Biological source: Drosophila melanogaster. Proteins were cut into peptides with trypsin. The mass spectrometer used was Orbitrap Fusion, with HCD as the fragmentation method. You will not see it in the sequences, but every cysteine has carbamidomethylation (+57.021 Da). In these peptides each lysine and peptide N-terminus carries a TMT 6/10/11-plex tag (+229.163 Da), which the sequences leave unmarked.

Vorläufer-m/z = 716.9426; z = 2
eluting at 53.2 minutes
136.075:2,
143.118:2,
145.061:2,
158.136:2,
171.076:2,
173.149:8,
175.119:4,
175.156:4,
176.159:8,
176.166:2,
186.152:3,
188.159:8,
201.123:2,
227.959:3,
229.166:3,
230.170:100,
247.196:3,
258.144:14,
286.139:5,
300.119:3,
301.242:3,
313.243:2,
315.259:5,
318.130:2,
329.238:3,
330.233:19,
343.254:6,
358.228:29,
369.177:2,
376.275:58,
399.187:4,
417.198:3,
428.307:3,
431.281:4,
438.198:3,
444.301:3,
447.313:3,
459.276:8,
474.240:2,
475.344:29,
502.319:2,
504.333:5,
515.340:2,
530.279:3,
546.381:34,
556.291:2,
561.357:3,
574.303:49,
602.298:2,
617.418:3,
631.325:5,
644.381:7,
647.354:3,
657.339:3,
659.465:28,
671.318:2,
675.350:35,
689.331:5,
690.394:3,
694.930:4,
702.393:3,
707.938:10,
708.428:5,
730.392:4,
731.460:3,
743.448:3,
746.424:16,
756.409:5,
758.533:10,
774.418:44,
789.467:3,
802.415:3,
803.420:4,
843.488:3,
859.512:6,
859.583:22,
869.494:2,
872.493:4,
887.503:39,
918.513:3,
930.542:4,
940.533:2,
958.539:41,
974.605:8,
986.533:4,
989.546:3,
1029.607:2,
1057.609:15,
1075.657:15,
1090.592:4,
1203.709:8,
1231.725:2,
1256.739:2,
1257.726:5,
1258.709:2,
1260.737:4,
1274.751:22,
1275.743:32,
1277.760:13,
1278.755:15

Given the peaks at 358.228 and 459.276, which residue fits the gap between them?
Delta = 101.048; match: threonine (T) (residue mass 101.048).

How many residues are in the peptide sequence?
A total of 9 residues.

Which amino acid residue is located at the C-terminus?
That is lysine (K).

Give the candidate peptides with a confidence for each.
  QTDTVLAVK: confident

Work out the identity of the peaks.
internal TV at 201.123; cleaved tag at 230.170; internal TDT-H2O at 300.119; internal TDT at 318.130; y4^2 at 330.233; b1 at 358.228; y1 at 376.275; internal TDTV at 417.198; a2 at 431.281; b2 at 459.276; y2 at 475.344; y3 at 546.381; b3-H2O at 556.291; b3 at 574.303; a4 at 647.354; b4-H2O at 657.339; y4 at 659.465; b4 at 675.350; prec-H2O^2 at 707.938; prec-NH3^2 at 708.428; a5 at 746.424; b5-H2O at 756.409; y5 at 758.533; b5 at 774.418; a6 at 859.512; y6 at 859.583; b6-H2O at 869.494; b6 at 887.503; a7 at 930.542; b7-H2O at 940.533; b7 at 958.539; y7 at 974.605; a8 at 1029.607; b8 at 1057.609; y8 at 1075.657

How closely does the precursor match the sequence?
Calculated m/z 716.9424 implies an error of +0.3 ppm.

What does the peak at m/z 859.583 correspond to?
m/z 859.583 is identified as y6, representing the last 6 residues (TVLAVK), charge 1+.